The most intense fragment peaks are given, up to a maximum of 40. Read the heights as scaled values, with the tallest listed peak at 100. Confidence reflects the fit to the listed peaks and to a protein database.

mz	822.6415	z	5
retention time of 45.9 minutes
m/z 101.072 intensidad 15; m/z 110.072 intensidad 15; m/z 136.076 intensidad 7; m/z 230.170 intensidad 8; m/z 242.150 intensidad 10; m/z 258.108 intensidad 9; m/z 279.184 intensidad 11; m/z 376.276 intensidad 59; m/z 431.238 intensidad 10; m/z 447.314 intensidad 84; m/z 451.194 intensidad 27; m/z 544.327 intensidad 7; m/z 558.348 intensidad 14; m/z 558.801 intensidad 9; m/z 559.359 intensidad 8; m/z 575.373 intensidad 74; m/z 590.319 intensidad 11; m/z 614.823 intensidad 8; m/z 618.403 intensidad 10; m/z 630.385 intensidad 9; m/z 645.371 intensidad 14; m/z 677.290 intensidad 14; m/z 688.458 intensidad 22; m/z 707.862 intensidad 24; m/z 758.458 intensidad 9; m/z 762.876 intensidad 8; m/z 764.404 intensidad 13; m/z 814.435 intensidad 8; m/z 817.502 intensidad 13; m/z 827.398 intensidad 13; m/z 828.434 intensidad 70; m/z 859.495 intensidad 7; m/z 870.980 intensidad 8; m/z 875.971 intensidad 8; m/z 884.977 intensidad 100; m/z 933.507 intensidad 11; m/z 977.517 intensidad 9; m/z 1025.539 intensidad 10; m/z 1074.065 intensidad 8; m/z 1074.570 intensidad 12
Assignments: 101.072 immonium Q | 110.072 immonium H | 136.076 immonium Y | 230.170 tag ion | 242.150 LQ internal | 258.108 QE internal | 376.276 y1 | 447.314 y2 | 451.194 b4 | 544.327 K[+229.1629]GE internal | 558.348 y3-NH3 | 575.373 y3 | 590.319 b14^3 | 677.290 b6 | 688.458 y4 | 707.862 b11^2 | 764.404 b12^2 | 817.502 y5 | 828.434 b13^2 | 875.971 b14-H2O^2 | 884.977 b14^2 | 933.507 b15^2 | 1025.539 y17^2 | 1074.065 y18^2 | 1074.570 y18^2 isotope
Best candidate: [+42.0106]-AAEHPEPPK[+229.1629]GELQLPPPPPPGHYGAWAAQELQAK[+229.1629]
Probability correct: 90%
PTMs: acetylation on the N-terminus, a TMT 6/10/11-plex tag on K9 and a TMT 6/10/11-plex tag on K34; Calculated mass: 4108.1576 Da; Explained intensity: 82%; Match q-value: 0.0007; Protein's organism: Rattus norvegicus; Precursor neutral mass: 4108.171 Da; Order not shown by the fragments: A1-H4, P5-E6, P7-E11, P18-Q29

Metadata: The sample was prepared from Rattus norvegicus. Sample conditions: material: adenohypophysis; multiplexed conditions: negative control and GnRH (gonadorelin) treated. Peptides were produced with trypsin as the protease. MS2 spectra: HCD, acquired on Q Exactive HF.